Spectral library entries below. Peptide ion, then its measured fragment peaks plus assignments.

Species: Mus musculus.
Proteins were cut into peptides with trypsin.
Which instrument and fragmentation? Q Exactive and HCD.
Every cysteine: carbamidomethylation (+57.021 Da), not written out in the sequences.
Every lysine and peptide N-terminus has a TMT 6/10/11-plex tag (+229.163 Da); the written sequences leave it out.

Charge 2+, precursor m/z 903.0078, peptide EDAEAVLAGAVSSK
1648.880; I=6,
1332.778; I=6 y12 isotope,
1331.774; I=5 y12,
1156.605; I=9 b10,
1131.691; I=8 y10,
1085.570; I=9 b9,
1060.658; I=9 y9,
1028.549; I=12 b8,
961.588; I=26 y8,
957.510; I=30 b7,
921.493; I=5,
894.002; I=4 p-H2O++,
848.505; I=32 y7,
844.426; I=55 b6,
824.439; I=14,
816.428; I=8 a6,
777.468; I=32 y6,
745.357; I=68 b5,
720.444; I=11 y5,
717.361; I=7 a5,
674.320; I=58 b4,
649.409; I=16 y4,
646.325; I=14 a4,
628.389; I=6,
614.244; I=9,
605.732; I=9,
587.357; I=6,
569.742; I=4,
550.341; I=45 y3,
545.277; I=22 b3,
520.331; I=5,
517.283; I=4 a3,
474.240; I=74 b2,
463.308; I=27 y2,
402.255; I=8,
376.276; I=44 y1,
359.213; I=25 b1,
337.126; I=8,
331.218; I=13 a1,
330.105; I=21,
329.239; I=4,
287.099; I=10,
270.072; I=8,
248.181; I=5,
230.170; I=100 cleaved tag,
230.078; I=7,
216.135; I=5,
215.078; I=5,
207.088; I=4,
201.124; I=5,
201.087; I=4 internal AE,
199.108; I=4,
188.160; I=10,
183.113; I=4,
179.093; I=5,
176.160; I=7,
175.157; I=4,
175.119; I=20,
173.150; I=4,
172.072; I=8,
158.093; I=5,
136.076; I=6,
120.081; I=19,
110.072; I=21
Posterior probability: 99%

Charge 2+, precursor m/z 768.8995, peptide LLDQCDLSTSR
1383.672; I=6,
1381.667; I=10,
1379.662; I=9,
1307.624; I=4,
1206.589; I=2,
1195.539; I=3 y10 isotope,
1194.537; I=2 y10,
1088.567; I=3,
1081.454; I=3 y9,
974.481; I=26 b6,
966.432; I=19 y8,
949.406; I=10 y8-NH3,
948.416; I=3 y8-H2O,
859.455; I=3 b5,
831.467; I=2,
760.393; I=3 p-H2O++ isotope,
759.887; I=3 p-H2O++,
699.422; I=9 b4,
571.366; I=51 b3,
563.315; I=49 y5,
549.316; I=2,
545.306; I=8 y5-H2O,
534.247; I=7,
519.287; I=2,
456.339; I=20 b2,
450.231; I=2 y4,
428.345; I=2 a2,
415.714; I=3,
387.096; I=3,
376.276; I=11,
363.200; I=2 y3,
346.172; I=7 y3-NH3,
343.254; I=39 b1,
343.209; I=4,
331.218; I=3,
315.259; I=25 a1,
304.161; I=7,
288.204; I=2,
284.187; I=2,
276.066; I=2 internal CD,
264.109; I=3,
262.151; I=6 y2,
248.181; I=4,
245.125; I=7 y2-NH3,
230.170; I=100 cleaved tag,
229.167; I=3,
201.124; I=6 internal LS,
188.160; I=10,
186.153; I=5,
176.160; I=8,
175.119; I=44 y1,
173.150; I=4,
171.077; I=3,
161.092; I=2,
158.093; I=18 y1-NH3,
136.076; I=7,
120.081; I=2,
116.071; I=12,
115.087; I=6,
112.087; I=8 imm(R-NH3),
110.072; I=23,
102.056; I=3,
101.072; I=3 imm(Q),
100.104; I=2
Posterior probability: 99%